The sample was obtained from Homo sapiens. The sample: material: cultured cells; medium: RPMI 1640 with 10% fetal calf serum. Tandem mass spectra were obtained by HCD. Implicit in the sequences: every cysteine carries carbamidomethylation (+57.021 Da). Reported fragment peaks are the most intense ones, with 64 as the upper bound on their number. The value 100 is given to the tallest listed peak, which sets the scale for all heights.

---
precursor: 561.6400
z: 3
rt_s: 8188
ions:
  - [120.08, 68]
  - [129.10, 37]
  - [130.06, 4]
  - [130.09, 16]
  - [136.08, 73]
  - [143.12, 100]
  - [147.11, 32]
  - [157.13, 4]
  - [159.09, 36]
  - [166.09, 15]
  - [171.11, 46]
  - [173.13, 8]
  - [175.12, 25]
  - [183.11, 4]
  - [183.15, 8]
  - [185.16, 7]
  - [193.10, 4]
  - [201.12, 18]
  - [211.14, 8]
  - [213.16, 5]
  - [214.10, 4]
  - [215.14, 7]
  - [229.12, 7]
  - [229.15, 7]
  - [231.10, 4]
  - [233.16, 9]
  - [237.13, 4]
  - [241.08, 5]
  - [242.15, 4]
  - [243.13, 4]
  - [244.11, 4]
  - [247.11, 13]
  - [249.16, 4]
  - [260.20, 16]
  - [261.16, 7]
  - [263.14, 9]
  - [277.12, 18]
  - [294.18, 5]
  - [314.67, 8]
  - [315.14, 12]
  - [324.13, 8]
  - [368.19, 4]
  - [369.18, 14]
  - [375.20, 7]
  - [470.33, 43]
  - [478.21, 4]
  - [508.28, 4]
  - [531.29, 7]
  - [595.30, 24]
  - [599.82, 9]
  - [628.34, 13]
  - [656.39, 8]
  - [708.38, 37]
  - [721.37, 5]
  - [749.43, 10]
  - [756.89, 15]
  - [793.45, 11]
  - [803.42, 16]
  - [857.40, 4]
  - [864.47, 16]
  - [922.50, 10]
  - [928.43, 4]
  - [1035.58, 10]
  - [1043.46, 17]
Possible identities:
1) AVAGWYLEHADPLLK [0.90]
Calculated monoisotopic mass: 1681.8828 Da | Error: +9.1 ppm | Share of listed intensity explained: 54% | Backbone bonds with an ion: 10 of 14 | Taxon: Homo sapiens
Ions assigned: a2 = 143.12; immonium Y = 136.08; b2 = 171.11; y4 = 470.33; y1-18 = 129.10; immonium W = 159.09; y1 = 147.11; y2 = 260.20; y1-17 = 130.09; y13(2+) = 756.89; int. AGW = 315.14; y7 = 793.45; y8 = 922.50; y9 = 1035.58; y10(2+) = 599.82; int. HAD = 324.13; int. PL-28 = 183.15; int. PL = 211.14; y6 = 656.39; int. LE-28 = 215.14; y12(2+) = 721.37; int. LE = 243.13; b3 = 242.15; int. GW = 244.11; int. AGWY = 478.21